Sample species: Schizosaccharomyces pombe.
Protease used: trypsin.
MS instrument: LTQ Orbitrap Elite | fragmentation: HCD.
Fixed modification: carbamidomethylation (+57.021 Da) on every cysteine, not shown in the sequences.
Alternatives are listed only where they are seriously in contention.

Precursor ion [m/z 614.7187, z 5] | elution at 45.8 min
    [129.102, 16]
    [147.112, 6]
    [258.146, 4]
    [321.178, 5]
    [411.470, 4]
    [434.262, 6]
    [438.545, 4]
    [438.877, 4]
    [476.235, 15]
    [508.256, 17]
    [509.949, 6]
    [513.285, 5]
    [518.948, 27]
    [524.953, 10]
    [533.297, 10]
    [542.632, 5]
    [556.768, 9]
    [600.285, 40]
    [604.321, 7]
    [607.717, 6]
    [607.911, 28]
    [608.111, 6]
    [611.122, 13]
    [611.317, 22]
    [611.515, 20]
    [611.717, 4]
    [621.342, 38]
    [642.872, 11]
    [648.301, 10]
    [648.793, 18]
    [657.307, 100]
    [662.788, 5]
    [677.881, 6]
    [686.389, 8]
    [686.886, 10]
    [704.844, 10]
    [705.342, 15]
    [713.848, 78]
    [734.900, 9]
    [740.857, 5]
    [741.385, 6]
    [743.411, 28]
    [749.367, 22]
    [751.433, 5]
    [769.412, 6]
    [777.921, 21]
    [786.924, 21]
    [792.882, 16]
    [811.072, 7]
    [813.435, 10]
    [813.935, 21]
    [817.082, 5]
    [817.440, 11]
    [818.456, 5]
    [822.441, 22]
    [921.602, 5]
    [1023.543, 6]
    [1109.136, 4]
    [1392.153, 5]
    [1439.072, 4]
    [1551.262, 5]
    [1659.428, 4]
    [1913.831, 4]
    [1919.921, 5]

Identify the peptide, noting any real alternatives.
KTMFLPVKPLESNSALNSQNEHTEVQK
How sure: very high, 99%

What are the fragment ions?
y1-H2O = 129.102, y1 = 147.112, y2-NH3 = 258.146, y11 3+ = 438.545, y11 3+ M+1 = 438.877, y12 3+ = 476.235, b4 = 508.256, b14 3+ = 524.953, y9 2+ = 556.768, y10 2+ = 600.285, p-H2O 5+ = 611.122, p-NH3 5+ = 611.317, p-NH3 5+ M+1 = 611.515, p-NH3 5+ M+2 = 611.717, b5 = 621.342, b11 2+ = 642.872, y11-H2O 2+ = 648.301, y11-NH3 2+ = 648.793, y11 2+ = 657.307, b12-NH3 2+ = 677.881, b12 2+ = 686.389, b12 2+ M+1 = 686.886, y12-H2O 2+ = 704.844, y12-H2O 2+ M+1 = 705.342, y12 2+ = 713.848, b13-NH3 2+ = 734.900, y13-NH3 2+ = 740.857, y6 = 741.385, b13 2+ = 743.411, y13 2+ = 749.367, b14-H2O 2+ = 777.921, b14 2+ = 786.924, y14 2+ = 792.882, b15-H2O 2+ = 813.435, b15-NH3 2+ = 813.935, y22 3+ = 817.082, b15 2+ = 822.441

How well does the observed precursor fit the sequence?
The m/z should be 614.7193 in theory, so the error is -1.0 ppm.